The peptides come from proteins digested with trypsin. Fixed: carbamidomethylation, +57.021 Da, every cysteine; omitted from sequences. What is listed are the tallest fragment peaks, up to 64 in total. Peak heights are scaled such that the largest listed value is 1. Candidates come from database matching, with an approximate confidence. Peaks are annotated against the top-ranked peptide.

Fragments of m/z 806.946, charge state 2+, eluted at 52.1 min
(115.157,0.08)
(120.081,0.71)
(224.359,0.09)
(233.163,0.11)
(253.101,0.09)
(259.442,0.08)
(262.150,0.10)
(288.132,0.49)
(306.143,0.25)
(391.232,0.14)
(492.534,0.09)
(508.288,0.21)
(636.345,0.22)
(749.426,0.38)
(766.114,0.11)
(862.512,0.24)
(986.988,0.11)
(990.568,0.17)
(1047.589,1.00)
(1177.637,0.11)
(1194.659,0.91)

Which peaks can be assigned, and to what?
[(262.150, "y(2)"), (508.288, "y(4)"), (636.345, "y(5)"), (749.426, "y(6)"), (862.512, "y(7)"), (990.568, "y(8)"), (1047.589, "y(9)"), (1194.659, "y(10)"), (306.143, "b(3)"), (1177.637, "y(10)-NH3"), (288.132, "b(3)-H2O"), (120.081, "Imm-F")]

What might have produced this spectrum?
ASFLFGQLLQFVSR
Estimated confidence: very strong
Alternative assignments: none

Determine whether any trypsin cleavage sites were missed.
No missed sites.

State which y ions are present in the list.
y2, y4, y5, y6, y7, y8, y9 and y10.